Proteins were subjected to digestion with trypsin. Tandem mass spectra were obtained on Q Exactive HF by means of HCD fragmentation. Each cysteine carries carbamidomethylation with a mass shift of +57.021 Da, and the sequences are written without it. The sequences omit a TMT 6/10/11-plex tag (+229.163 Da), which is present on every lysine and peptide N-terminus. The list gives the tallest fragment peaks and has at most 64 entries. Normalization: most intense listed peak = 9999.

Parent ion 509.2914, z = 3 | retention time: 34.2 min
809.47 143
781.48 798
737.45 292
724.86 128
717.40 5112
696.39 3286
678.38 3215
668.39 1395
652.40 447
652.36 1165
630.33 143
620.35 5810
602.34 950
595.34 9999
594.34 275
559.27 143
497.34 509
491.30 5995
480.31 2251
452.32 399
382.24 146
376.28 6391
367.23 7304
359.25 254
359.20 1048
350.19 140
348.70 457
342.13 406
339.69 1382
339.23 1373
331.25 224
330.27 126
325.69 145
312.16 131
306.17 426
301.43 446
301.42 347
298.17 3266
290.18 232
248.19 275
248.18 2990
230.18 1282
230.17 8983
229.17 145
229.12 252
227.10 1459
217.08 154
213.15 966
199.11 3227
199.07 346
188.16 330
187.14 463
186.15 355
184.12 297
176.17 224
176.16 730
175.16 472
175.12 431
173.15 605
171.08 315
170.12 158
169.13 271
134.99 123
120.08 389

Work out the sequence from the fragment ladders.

Since the precursor at m/z 509.2914 has charge 3+, its neutral mass is 1524.852 Da.

The y series goes from the C-terminus, and its starting value is water plus a proton (19.018):
y1 376.28: +357.26 = K(+229.16)
y2 491.30: +115.02 = D
y3 620.35: +129.05 = E
y4 717.40: +97.05 = P
Subtract the last y ion from the whole peptide (MH+): 808.46 = unidentified residues

Take a proton (1.007) as the start and read the b series from the N-terminus:
b1 367.23: +366.22 = H with the terminal +229.16
b2 480.31: +113.08 = L/I
b3 595.34: +115.03 = D
b4 696.39: +101.05 = T
b5 809.47: +113.08 = L/I

With a calculated mass of 1524.855 Da, HLDTIPEDK is the matched peptide. The mass differences alone cannot distinguish L from I.

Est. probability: 99%
Assignments: b3 at 595.34; intact tag at 230.17; b1 at 367.23; y1 at 376.28; y2 at 491.30; y3 at 620.35; y4 at 717.40; b4 at 696.39; b3++ at 298.17; internal PE-CO at 199.11; b4-H2O at 678.38; b2 at 480.31; internal PE at 227.10; a4 at 668.39; b4-H2O++ at 339.69; a1 at 339.23; y4++ at 359.20; y3-H2O at 602.34; a5 at 781.48; b4++ at 348.70; internal PED at 342.13; a2 at 452.32; internal DT-H2O at 199.07; b1++ at 184.12; y1-NH3 at 359.25; internal LD at 229.12; internal DT at 217.08; b5 at 809.47; y4-H2O++ at 350.19